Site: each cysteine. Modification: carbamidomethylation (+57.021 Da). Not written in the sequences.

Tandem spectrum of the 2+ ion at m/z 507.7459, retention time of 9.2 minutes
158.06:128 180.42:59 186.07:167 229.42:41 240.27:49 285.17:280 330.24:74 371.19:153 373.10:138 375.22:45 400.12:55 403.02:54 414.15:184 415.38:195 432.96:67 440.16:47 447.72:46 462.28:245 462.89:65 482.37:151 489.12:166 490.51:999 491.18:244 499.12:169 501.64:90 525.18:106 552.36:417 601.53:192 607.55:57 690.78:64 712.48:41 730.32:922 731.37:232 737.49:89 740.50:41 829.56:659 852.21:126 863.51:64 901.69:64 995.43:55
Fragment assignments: 373.10: y3 +PEK; 730.32: y6 +ENN; 829.56: y7 +V; 415.38: y7(2+); 186.07: b2 +NA; 285.17: b3 +V; 414.15: b4 +E; 158.06: a2; 731.37: y6+i
Proposed peptides:
#1 NAVENNPEK	98%
Elemental formula: C41H67N13O17 | Mass error: -0.5 ppm | Share of listed intensity explained: 41% | Bond coverage: 4 of 8 | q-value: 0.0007 | Source protein: Putative thiamine biosynthesis protein (CLNEO_01630, A0A136WHW1) | Location: 240-248 | Species: Anaerotignum neopropionicum | Measured neutral mass: 1013.477 Da | Order not fixed by the main ion series: N1-A2, P7-K9

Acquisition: The study covers Acetobacterium wieringae and Anaerotignum neopropionicum DSM 3847. Cell pellets lysed in SDS buffer with sonication; 60 µg protein run shortly on SDS-PAGE, lane cut into four slices, reduced, alkylated, in-gel trypsin digested, C18 cleanup; nanoLC C18 reversed phase, LTQ-Orbitrap XL positive mode, data-dependent CID MS/MS, label-free quantitation. Sample conditions: strain: Acetobacterium wieringae strain JM + Anaerotignum neopropionicum DSM 3847; material: cell pellet; treatment: carbon monoxide with 20 mM acetate; medium: basal medium with 1 mM formate, 0.1 g/L yeast extract, 20 mM acetate, CO/N2/CO2 (50:30:20) headspace; time: day 15; extract: SDS lysate, in-gel trypsin digest; fraction: gel slice 2. The peptides come from proteins digested with trypsin. Fragmentation was done with CID. Fragments were measured at unit resolution, so match them within 0.5 m/z.